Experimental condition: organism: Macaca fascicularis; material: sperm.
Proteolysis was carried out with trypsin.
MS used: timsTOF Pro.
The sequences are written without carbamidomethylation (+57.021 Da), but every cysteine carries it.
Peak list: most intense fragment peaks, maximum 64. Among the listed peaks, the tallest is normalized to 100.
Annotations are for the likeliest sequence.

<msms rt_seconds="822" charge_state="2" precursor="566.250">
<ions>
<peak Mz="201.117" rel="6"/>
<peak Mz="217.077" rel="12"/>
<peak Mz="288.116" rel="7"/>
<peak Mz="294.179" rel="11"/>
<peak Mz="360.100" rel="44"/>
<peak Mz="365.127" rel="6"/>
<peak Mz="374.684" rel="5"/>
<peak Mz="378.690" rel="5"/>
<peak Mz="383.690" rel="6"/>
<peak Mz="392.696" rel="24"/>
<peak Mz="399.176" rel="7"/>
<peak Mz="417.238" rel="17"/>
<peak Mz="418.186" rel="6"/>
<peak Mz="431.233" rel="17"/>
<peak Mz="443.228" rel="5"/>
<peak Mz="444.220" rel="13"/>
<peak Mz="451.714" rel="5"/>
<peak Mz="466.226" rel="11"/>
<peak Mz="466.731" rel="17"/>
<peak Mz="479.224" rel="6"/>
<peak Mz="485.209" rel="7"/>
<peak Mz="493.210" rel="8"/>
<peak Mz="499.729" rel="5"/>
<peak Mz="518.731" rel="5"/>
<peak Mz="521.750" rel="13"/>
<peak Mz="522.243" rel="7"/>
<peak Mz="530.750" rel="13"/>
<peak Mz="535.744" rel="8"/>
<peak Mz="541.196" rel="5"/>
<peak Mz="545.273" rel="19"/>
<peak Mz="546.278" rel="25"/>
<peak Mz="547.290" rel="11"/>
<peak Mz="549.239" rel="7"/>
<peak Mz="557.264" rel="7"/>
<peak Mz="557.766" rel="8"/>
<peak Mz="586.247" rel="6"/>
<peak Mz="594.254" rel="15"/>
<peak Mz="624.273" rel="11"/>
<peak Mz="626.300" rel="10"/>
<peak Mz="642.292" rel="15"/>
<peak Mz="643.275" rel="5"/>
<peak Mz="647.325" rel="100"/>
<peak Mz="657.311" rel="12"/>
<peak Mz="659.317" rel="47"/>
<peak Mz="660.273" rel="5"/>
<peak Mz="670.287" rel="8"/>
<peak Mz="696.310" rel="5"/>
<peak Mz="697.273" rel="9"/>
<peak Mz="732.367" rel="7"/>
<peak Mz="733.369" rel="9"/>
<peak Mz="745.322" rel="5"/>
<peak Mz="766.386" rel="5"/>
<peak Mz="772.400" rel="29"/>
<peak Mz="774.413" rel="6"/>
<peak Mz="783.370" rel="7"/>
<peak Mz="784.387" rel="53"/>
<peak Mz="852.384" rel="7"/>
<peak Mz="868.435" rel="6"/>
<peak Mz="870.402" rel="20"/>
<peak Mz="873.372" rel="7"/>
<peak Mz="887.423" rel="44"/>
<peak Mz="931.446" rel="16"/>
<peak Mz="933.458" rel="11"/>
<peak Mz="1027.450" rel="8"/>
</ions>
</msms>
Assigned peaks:
294.18	y2+ +FK
431.23	y3+ +H
545.27	y4+ +N
659.32	y5+ +N
772.40	y6+ +L
887.42	y7+ +D
444.22	y7++
360.10	b3+ +DED
642.29	y5-NH3+
870.40	y7-NH3+
499.73	y8-H2O++
217.08	a2+
Plausible peptides:
* DEDLNNHFK, probability 0.99
Modified residues: none; Chemical formula: C48H70N14O18; Intensity explained: 32%; Cleavages seen: 6 of 8; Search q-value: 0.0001; Measured neutral mass: 1130.485 Da; Cleavage: one end was not made by the enzyme; Order not fixed by the main ion series: D1-E2, F8-K9